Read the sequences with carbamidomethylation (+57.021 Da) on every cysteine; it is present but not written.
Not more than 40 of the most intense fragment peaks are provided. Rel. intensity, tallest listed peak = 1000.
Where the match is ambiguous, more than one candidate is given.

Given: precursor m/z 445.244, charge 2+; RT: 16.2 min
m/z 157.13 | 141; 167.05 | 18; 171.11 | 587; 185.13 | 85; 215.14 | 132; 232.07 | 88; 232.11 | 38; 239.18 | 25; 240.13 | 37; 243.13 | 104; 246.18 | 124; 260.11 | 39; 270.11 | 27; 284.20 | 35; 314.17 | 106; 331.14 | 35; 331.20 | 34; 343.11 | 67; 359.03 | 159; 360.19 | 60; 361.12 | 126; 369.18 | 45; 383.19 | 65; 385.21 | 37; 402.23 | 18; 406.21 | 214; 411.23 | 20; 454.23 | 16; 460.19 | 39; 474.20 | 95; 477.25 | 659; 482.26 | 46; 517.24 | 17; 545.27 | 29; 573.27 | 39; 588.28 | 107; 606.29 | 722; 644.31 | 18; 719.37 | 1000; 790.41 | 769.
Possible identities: {"VALEACVK": "99%"}
PTMs: only the fixed ones | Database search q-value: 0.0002 | Measured neutral mass: 888.473 Da | Residues whose order the peaks leave open: V7-K8
Ions assigned:
m/z 157.13 | 141 <internal AL-CO>; 167.05 | 18 <unassigned>; 171.11 | 587 <b2>; 185.13 | 85 <internal AL>; 215.14 | 132 <internal LE-CO>; 232.07 | 88 <internal AC>; 232.11 | 38 <internal CV-CO>; 239.18 | 25 <unassigned>; 240.13 | 37 <unassigned>; 243.13 | 104 <internal LE>; 246.18 | 124 <y2>; 260.11 | 39 <internal CV>; 270.11 | 27 <unassigned>; 284.20 | 35 <b3>; 314.17 | 106 <internal ALE>; 331.14 | 35 <internal ACV>; 331.20 | 34 <unassigned>; 343.11 | 67 <internal EAC-H2O>; 359.03 | 159 <unassigned>; 360.19 | 60 <y6²⁺>; 361.12 | 126 <internal EAC>; 369.18 | 45 <unassigned>; 383.19 | 65 <unassigned>; 385.21 | 37 <internal ALEA>; 402.23 | 18 <unassigned>; 406.21 | 214 <y3>; 411.23 | 20 <unassigned>; 454.23 | 16 <unassigned>; 460.19 | 39 <internal EACV>; 474.20 | 95 <internal LEAC>; 477.25 | 659 <y4>; 482.26 | 46 <unassigned>; 517.24 | 17 <unassigned>; 545.27 | 29 <unassigned>; 573.27 | 39 <unassigned>; 588.28 | 107 <y5-H2O>; 606.29 | 722 <y5>; 644.31 | 18 <b6>; 719.37 | 1000 <y6>; 790.41 | 769 <y7>.

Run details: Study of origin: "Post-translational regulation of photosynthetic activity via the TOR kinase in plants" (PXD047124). The sample originates from Nicotiana benthamiana. Conditions of this sample: material: leaf; treatment: biotin labelling; time: 30 min; extract: streptavidin enrichment of biotinylated proteins. Enzyme used for proteolysis: trypsin. Note that the data were acquired on Q Exactive with HCD fragmentation.